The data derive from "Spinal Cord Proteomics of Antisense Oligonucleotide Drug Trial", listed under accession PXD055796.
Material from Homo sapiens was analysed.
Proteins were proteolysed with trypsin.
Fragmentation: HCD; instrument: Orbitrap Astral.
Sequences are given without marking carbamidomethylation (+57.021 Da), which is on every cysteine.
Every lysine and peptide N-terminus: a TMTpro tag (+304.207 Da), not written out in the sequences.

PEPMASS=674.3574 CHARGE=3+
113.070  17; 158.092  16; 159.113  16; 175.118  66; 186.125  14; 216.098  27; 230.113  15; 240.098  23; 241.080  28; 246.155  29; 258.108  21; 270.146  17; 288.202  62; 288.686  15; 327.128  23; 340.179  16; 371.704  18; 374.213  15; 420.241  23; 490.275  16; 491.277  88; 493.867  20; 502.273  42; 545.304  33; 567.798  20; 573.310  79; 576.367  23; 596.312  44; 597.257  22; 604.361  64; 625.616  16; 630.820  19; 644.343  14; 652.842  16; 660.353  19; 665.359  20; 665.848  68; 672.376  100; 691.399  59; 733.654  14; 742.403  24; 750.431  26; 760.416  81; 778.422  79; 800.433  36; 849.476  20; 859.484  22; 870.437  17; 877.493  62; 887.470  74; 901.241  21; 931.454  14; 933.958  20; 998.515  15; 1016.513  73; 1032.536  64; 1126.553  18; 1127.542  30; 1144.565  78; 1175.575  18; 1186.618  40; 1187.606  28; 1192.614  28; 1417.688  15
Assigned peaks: 175.12 = y1 +R | 246.16 = y2 +A | 374.21 = y3 +Q | 502.27 = y4 +Q | 573.31 = y5 +A | 672.38 = y6 +V | 800.43 = y7 +Q | 887.47 = y8 +S | 1016.51 = y9 +E | 1144.57 = y10 +Q | 1417.69 = y13 +SSV | 420.24 = b1 +D | 491.28 = b2 +A | 604.36 = b3 +L | 691.40 = b4 +S | 778.42 = b5 +S | 877.49 = b6 +V | 158.09 = y1-NH3 | 870.44 = y8-NH3 | 1126.55 = y10-H2O | 1127.54 = y10-NH3 | 760.42 = b5-H2O | 859.48 = b6-H2O | 576.37 = a3 | 750.43 = a5 | 216.10 = int. SQ | 230.11 = int. QE-CO | 240.10 = int. QE-H2O | 258.11 = int. QE
Peptide candidates:
* DALSSVQESQVAQQAR [0.99]
Share of listed intensity explained: 60% | Cleavages seen: 15 of 15 | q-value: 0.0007 | Order taken from the database: none